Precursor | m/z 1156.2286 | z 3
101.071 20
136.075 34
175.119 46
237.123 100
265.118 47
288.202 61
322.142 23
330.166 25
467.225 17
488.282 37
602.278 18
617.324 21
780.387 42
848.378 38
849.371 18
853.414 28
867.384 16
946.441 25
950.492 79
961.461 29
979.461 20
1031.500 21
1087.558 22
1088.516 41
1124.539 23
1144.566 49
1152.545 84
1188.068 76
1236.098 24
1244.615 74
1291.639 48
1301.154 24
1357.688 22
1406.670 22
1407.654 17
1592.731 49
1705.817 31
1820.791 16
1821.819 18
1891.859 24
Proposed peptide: TYGSQSELILAGANGLADLGEDFGHGLYEAELR, 0.99
Theoretical neutral mass: 3465.6688 Da
Bonds covered: 21 of 32
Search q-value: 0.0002
Order not shown by the fragments: T1-Y2, S4-E7, G12-A13, G15-L16, A17-D18, G20-E21, D22-F23, G26-L27, A30-E31
Fragment ions: 175.119 y1, 288.202 y2, 488.282 y4, 617.324 y5, 780.387 y6, 950.492 y8, 1087.558 y9, 1144.566 y10, 1406.670 y12, 1592.731 y14, 1705.817 y15, 853.414 y15^2, 946.441 y17^2, 1031.500 y19^2, 1088.516 y20^2, 1152.545 y22^2, 1188.068 y23^2, 1244.615 y24^2, 1301.154 y25^2, 1357.688 y26^2, 265.118 b2, 322.142 b3, 979.461 b9, 1291.639 b13, 1236.098 y24-NH3^2, 848.378 b8-H2O, 961.461 b9-H2O, 237.123 a2, 330.166 internal SEL, 101.071 imm(Q), 136.075 imm(Y)

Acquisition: Protease: trypsin. Instrument used: Q Exactive HF. Fragmentation used: HCD.